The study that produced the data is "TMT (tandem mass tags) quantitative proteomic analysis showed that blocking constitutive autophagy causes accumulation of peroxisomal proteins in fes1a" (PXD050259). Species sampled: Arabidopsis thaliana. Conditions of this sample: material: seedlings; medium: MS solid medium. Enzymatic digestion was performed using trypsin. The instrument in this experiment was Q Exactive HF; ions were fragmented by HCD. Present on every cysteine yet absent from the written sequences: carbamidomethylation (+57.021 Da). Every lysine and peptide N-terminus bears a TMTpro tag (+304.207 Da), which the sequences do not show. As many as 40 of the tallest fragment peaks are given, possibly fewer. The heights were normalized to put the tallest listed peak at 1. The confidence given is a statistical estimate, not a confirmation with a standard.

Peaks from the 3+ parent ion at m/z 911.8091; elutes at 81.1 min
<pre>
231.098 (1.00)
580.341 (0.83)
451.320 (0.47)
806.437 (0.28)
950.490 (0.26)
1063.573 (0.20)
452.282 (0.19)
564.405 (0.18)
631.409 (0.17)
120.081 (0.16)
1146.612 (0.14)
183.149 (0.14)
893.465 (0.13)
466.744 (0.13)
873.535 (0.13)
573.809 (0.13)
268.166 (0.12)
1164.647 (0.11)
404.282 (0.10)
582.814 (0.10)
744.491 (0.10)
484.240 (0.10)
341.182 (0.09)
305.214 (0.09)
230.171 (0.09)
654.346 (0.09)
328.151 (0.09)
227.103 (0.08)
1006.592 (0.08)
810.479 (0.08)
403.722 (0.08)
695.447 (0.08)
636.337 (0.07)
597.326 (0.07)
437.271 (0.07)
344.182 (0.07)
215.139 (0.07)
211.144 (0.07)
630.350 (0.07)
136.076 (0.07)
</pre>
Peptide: VLNLEEGGAFTNSSAEDMLK
ID confidence: 90%
Molecular formula: C106[13C]14H195N25[15N]4O40S | Calculated mass: 2732.4188 Da | Mass error: -4.9 ppm | Bond coverage: 8 of 19 | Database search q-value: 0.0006 | Source protein: Peroxiredoxin-2E, chloroplastic (PRXIIE, Q949U7) | Species: Arabidopsis thaliana
Peak identities: {"imm(F)": 120.081, "cleaved tag": 305.214, "b1": 404.282, "y1": 451.320, "y2": 564.405, "b3": 631.409, "y3": 695.447, "b4": 744.491, "y4": 810.479, "b5": 873.535}